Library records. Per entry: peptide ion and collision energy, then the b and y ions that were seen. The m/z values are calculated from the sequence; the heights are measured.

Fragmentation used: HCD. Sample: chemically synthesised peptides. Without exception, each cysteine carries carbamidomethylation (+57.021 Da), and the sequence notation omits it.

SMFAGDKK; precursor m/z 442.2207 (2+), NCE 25
147.113;0.20 (y1)
219.080;0.28 (b2)
275.208;0.22 (y2)
333.184;0.11 (y6²⁺)
366.148;0.12 (b3)
398.705;0.09 (y7²⁺)
518.293;0.29 (y5)
609.234;0.05 (b6)
665.362;1.00 (y6)
796.402;0.02 (y7)

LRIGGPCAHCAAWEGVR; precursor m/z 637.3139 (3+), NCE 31
175.119;0.22 (y1)
270.192;0.08 (b2)
331.209;0.25 (y3)
460.251;0.16 (y4)
481.753;0.34 (b9²⁺)
497.319;0.13 (b5)
543.251;0.32 (y9²⁺)
561.768;0.36 (b10²⁺)
578.769;0.08 (y10²⁺)
597.287;0.32 (b11²⁺)
632.806;0.32 (b12²⁺)
646.331;0.37 (y5)
717.368;0.55 (y6)
725.845;0.03 (b13²⁺)
754.403;0.18 (b7)
764.333;0.13 (y14²⁺)
788.405;0.75 (y7)
790.366;0.14 (b14²⁺)
818.877;0.10 (b15²⁺)
820.875;0.17 (y15²⁺)
825.440;0.71 (b8)
948.436;1.00 (y8)
962.499;0.14 (b9)
1085.495;0.16 (y9)

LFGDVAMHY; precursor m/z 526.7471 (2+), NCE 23
182.081;0.04 (y1)
261.160;0.30 (b2)
318.181;0.03 (b3)
319.140;0.05 (y2)
433.208;0.04 (b4)
436.210;0.02 (b8²⁺)
450.181;0.03 (y3)
470.205;0.08 (y8²⁺)
521.218;0.08 (y4)
532.277;0.03 (b5)
603.314;0.01 (b6)
620.286;0.07 (y5)
735.313;0.05 (y6)
792.334;1.00 (y7)
871.413;0.01 (b8)
939.403;0.22 (y8)

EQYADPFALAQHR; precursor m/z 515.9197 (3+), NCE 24
175.119;0.05 (y1)
258.108;0.07 (b2)
312.178;0.03 (y2)
421.735;0.03 (y7²⁺)
440.236;0.08 (y3)
470.262;1.00 (y8²⁺)
511.274;0.17 (y4)
527.775;0.59 (y9²⁺)
563.294;0.58 (y10²⁺)
624.358;0.13 (y5)
644.825;0.85 (y11²⁺)
695.395;0.14 (y6)
842.463;0.06 (y7)
939.516;0.04 (y8)

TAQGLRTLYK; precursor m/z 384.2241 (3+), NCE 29
147.113;1.00 (y1)
173.092;0.50 (b2)
310.176;0.40 (y2)
340.708;0.02 (y5²⁺)
364.706;0.01 (b7²⁺)
423.260;0.05 (y3)
425.761;0.44 (y7²⁺)
489.790;0.58 (y8²⁺)
524.308;0.07 (y4)
525.309;0.56 (y9²⁺)
627.357;0.07 (b6)
680.409;0.06 (y5)
728.405;0.02 (b7)
793.493;0.05 (y6)
850.515;0.57 (y7)